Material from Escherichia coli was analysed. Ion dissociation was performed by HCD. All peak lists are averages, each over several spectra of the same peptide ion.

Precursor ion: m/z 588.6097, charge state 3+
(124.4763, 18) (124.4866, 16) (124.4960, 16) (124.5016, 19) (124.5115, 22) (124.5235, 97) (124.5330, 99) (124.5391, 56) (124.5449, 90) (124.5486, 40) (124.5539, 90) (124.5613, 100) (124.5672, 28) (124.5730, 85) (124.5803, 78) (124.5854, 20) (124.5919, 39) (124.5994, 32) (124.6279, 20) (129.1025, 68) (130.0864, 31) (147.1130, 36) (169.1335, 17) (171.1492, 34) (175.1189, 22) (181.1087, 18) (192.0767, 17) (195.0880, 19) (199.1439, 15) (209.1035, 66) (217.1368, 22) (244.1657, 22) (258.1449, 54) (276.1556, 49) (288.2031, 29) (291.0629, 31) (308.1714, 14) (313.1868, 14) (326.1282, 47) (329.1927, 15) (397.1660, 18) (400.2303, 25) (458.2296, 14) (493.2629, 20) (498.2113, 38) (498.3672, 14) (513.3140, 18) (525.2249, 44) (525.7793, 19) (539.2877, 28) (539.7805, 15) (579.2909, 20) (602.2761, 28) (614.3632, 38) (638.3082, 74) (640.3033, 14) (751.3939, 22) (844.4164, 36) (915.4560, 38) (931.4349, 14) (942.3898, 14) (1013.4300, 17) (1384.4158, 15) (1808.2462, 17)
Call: MGHAGAIIAGGKGT[+79.9663]ADEK
Probability correct: 99%
Other candidates: none in contention
Molecular formula: C70H119N22O27PS
Calculated mass: 1762.8073 Da
Matched intensity: 29%
Organism: Escherichia coli
Residues whose order the peaks leave open: M1-H3, G5-A6, G10-D16
Ion assignments: [(147.1130, "y1 +K"), (276.1556, "y2 +E"), (942.3898, "y9"), (1013.4300, "y10 +A"), (326.1282, "b3 +MGH"), (397.1660, "b4 +A"), (525.2249, "b6 +GA"), (638.3082, "b7 +I"), (751.3939, "b8 +I"), (129.1025, "y1-H2O"), (130.0864, "y1-NH3"), (258.1449, "y2-H2O"), (602.2761, "y6-H3PO4"), (844.4164, "y9-H3PO4"), (915.4560, "y10-H3PO4"), (458.2296, "y10-H3PO4^2"), (498.2113, "y10-H2O^2"), (313.1868, "int(AGAI)")]